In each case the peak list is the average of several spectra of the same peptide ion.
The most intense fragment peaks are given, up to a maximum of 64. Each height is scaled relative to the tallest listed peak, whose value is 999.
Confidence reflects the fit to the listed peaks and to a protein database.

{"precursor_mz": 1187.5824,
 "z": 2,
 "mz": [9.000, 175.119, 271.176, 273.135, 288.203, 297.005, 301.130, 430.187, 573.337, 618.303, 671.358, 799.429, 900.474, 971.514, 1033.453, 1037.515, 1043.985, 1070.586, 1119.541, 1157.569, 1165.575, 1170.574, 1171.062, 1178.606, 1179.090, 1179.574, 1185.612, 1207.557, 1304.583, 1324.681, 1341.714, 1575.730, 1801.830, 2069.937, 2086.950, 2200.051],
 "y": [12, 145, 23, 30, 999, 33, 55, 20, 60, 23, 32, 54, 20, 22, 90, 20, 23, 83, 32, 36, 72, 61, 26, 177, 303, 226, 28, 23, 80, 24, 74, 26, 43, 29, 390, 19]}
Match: HYFGINWDRDVATPEVADIR
Confidence in the match: confident, 99%
Share of listed intensity explained: 71% | Protein's organism: Escherichia coli | Order taken from the database: H1-Y2, F3-I5, N6-D8, P14-E15, V16-D18
Explained peaks: y(1) +R (175.119); y(2) +I (288.203); y(5) +VAD (573.337); y(7) +PE (799.429); y(8) +T (900.474); y(9) +A (971.514); y(10) +V (1070.586); y(11) +D (1185.612); y(12) +R (1341.714); y(12)++ (671.358); y(18)++ (1037.515); b(2) +HY (301.130); b(5) +FGI (618.303); b(8) +NWD (1033.453); b(10) +RD (1304.583); b(13) +VAT (1575.730); b(15) +PE (1801.830); b(18) +VAD (2086.950); b(18)++ (1043.985); b(19) +I (2200.051); y(2)-NH3 (271.176); y(12)-NH3 (1324.681); b(3)-H2O (430.187); b(18)-NH3 (2069.937); a(2) (273.135)

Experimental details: The sample was prepared from Escherichia coli. Method used for fragmentation: HCD.